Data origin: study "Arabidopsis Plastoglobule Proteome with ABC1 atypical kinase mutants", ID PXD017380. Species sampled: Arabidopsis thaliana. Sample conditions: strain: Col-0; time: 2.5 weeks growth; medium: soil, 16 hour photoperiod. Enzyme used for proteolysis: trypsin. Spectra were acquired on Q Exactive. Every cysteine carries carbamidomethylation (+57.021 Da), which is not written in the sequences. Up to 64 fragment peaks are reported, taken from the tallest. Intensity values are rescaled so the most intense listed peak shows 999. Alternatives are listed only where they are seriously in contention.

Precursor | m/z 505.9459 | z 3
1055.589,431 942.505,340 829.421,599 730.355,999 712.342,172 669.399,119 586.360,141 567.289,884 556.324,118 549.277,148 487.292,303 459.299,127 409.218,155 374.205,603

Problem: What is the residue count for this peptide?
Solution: It has 13 residues.

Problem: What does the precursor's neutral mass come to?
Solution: 1514.816 Da, found by subtracting 1.00728 from the m/z and multiplying the difference by 3.

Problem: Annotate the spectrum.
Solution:
- 409.218: y3 +AYR
- 567.289: y5 +GT
- 730.355: y6 +Y
- 829.421: y7 +V
- 942.505: y8 +I
- 1055.589: y9 +L
- 549.277: y5-H2O
- 712.342: y6-H2O
- 669.399: b6-H2O
- 374.205: internal PYL
- 487.292: internal PYLI
- 586.360: internal PYLIV

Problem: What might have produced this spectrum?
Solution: TVPYLIVYGTAYR, 0.99

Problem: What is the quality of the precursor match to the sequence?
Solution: Taking 505.9450 as the calculated m/z, the error equals +1.7 ppm.

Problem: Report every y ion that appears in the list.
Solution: y3, y5, y6, y7, y8 and y9.

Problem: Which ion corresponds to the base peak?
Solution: Assignment for m/z 730.355: y6, i.e. the last 6 residues (YGTAYR), charge 1+.